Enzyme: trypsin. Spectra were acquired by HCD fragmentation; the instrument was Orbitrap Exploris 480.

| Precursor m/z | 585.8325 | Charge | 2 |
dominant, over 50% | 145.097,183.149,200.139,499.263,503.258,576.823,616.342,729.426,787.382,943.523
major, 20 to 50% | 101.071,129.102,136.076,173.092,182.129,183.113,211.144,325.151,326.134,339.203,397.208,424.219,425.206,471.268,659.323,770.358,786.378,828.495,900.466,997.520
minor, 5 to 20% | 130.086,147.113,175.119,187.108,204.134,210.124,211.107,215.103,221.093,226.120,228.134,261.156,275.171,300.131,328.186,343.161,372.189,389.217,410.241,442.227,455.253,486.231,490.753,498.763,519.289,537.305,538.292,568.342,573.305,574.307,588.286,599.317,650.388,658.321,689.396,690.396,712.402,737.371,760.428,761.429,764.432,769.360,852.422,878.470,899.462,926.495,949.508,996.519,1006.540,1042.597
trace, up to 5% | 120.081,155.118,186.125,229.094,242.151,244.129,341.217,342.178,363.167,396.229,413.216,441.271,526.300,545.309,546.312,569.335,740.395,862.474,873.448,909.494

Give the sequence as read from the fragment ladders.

The neutral mass of the precursor (m/z 585.8325, 2+) is 1169.650 Da.

From the C-terminus, the y series, with water plus one proton (19.018) as its origin:
y1 147.113: +128.095 = K
y2 204.134: +57.021 = G
y3 275.171: +71.037 = A
y4 389.217: +114.046 = N
y5 503.258: +114.041 = N
y6 616.342: +113.084 = L/I
y7 729.426: +113.084 = L/I
y8 828.495: +99.069 = V
y9 943.523: +115.028 = D
y10 1042.597: +99.074 = V
Gap between the last y ion and the whole peptide (MH+): 128.06 = Q

The b series is read from the N-terminus and starts from a proton (1.007):
b2 228.134: +227.127 = a gap consistent with A + R, or L/I + N, or Q + V
b3 343.161: +115.027 = D
b4 442.227: +99.066 = V

This spectrum was matched to QVDVLINNAGK, which has a computed mass of 1169.640 Da. Telling L from I takes more than these masses.

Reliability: 90%
Fragment ions:
* 101.071 = a_1
* 129.102 = y_1-H2O
* 130.086 = y_1-NH3
* 147.113 = y_1
* 186.125 = y_2-H2O
* 187.108 = y_2-NH3
* 200.139 = a_2
* 204.134 = y_2
* 210.124 = b_2-H2O
* 211.107 = b_2-NH3
* 215.103 = int. VD
* 228.134 = b_2
* 229.094 = int. NN
* 275.171 = y_3
* 300.131 = int. NNA
* 325.151 = b_3-H2O
* 326.134 = b_3-NH3
* 328.186 = int. DVL
* 341.217 = int. LIN
* 342.178 = int. INN
* 343.161 = b_3
* 372.189 = y_4-NH3
* 389.217 = y_4
* 413.216 = int. INNA
* 424.219 = b_4-H2O
* 425.206 = b_4-NH3
* 441.271 = int. DVLI
* 442.227 = b_4
* 486.231 = y_5-NH3
* 503.258 = y_5
* 537.305 = b_5-H2O
* 538.292 = b_5-NH3
* 576.823 = parent-H2O++
* 599.317 = y_6-NH3
* 616.342 = y_6
* 650.388 = b_6-H2O
* 712.402 = y_7-NH3
* 729.426 = y_7
* 764.432 = b_7-H2O
* 828.495 = y_8
* 878.470 = b_8-H2O
* 926.495 = y_9-NH3
* 943.523 = y_9
* 949.508 = b_9-H2O
* 1006.540 = b_10-H2O
* 1042.597 = y_10
Probably co-isolated: TAPLQAYYNK (2+), giving b_2 173.092, y_2 261.156, y_5 658.321, y_6 786.378, y_7 899.462, y_8 996.519